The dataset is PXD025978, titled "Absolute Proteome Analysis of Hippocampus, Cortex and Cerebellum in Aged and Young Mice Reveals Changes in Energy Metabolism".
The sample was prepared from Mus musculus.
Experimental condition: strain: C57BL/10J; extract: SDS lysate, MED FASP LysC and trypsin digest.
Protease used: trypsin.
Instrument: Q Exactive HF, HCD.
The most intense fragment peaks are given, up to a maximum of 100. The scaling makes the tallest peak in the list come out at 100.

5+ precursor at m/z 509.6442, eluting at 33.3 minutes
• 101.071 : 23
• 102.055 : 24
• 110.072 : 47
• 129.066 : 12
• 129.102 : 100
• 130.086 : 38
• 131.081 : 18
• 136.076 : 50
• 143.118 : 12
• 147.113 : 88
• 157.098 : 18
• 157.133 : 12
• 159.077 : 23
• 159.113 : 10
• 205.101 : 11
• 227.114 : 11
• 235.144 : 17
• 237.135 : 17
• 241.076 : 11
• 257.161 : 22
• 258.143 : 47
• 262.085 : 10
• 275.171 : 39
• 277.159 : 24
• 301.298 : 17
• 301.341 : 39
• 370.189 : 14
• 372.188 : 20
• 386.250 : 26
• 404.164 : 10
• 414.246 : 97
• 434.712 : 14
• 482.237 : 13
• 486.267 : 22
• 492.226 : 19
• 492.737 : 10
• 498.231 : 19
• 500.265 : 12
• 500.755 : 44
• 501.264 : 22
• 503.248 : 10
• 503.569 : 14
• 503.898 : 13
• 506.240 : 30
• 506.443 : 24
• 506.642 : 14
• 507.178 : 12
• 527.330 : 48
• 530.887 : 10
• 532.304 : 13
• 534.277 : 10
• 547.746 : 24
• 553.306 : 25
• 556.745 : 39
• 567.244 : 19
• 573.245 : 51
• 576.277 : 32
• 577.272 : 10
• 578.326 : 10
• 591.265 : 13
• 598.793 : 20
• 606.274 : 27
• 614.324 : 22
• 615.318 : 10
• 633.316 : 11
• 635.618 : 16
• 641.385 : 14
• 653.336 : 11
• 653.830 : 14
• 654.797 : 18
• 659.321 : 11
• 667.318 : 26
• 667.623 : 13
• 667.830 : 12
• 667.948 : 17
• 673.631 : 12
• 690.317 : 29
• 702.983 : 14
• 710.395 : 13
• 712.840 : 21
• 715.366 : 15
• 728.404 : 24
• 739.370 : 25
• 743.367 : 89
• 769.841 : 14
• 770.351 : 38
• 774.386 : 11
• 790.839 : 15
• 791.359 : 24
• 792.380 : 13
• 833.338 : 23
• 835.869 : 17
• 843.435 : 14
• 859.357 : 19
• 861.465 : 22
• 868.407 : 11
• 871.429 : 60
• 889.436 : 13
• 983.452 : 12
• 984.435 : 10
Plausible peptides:
1) RVSALNSVHCEHVEDEGESRYK	high
Modified residues: none
Chemical formula: C105H166N34O38S
Source protein: Acetyl-CoA carboxylase 1 (Acaca, Q5SWU9)
Measured neutral mass: 2543.185 Da
Order not fixed by the main ion series: R1-A4, G17-E18, S19-Y21
Interpreted peaks: 147.113 is y1, 553.306 is y4, 277.159 is y4(2+), 739.370 is y6, 370.189 is y6(2+), 868.407 is y7, 434.712 is y7(2+), 983.452 is y8, 492.226 is y8(2+), 556.745 is y9(2+), 606.274 is y10(2+), 790.839 is y13(2+), 859.357 is y14(2+), 573.245 is y14(3+), 414.246 is b4, 527.330 is b5, 641.385 is b6, 728.404 is b7, 534.277 is b10(2+), 598.793 is b11(2+), 667.318 is b12(2+), 129.102 is y1-H2O, 130.086 is y1-NH3, 547.746 is y9-H2O(2+), 710.395 is b7-H2O, 386.250 is a4, 506.240 is precursor-NH3(5+), 258.143 is internal VSA, 507.178 is internal HCEH, 102.055 is imm(E), 110.072 is imm(H), 136.076 is imm(Y), 506.443 is precursor-NH3(5+) isotope, 506.642 is precursor-NH3(5+) 2nd isotope